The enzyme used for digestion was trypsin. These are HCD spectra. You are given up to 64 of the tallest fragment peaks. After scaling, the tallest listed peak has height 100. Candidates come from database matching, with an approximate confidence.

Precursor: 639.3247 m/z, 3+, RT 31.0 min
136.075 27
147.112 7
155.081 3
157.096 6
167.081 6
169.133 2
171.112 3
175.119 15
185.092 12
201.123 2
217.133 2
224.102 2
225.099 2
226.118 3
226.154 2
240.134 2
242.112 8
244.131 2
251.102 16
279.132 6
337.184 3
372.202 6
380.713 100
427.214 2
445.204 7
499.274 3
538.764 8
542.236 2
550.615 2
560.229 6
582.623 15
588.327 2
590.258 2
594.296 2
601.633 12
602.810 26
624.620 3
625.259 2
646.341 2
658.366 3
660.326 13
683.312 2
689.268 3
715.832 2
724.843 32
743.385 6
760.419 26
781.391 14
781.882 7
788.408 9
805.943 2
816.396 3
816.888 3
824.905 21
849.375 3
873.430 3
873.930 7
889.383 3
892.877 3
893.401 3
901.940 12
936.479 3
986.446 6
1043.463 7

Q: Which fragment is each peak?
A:
- GP internal, 155.081
- PS-28 internal, 157.096
- PS-18 internal, 167.081
- b(2), 171.112
- y(1), 175.119
- PS internal, 185.092
- SI internal, 201.123
- GPS-18 internal, 224.102
- GPS internal, 242.112
- DK internal, 244.131
- b(4)-18, 337.184
- y(6)-17^2, 372.202
- y(6)^2, 380.713
- y(4)-17, 499.274
- y(10)^2, 538.764
- y(16)^3, 582.623
- y(11)-17^2, 594.296
- y(17)^3, 601.633
- y(11)^2, 602.810
- y(5)-17, 646.341
- y(12)^2, 660.326
- y(13)^2, 724.843
- y(6), 760.419
- y(14)^2, 781.391
- y(15)-17^2, 816.396
- y(15)^2, 824.905
- y(16)^2, 873.430
- y(17)^2, 901.940

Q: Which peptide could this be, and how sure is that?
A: {"LGPSIEDKGSGDPFGRQR": 0.99}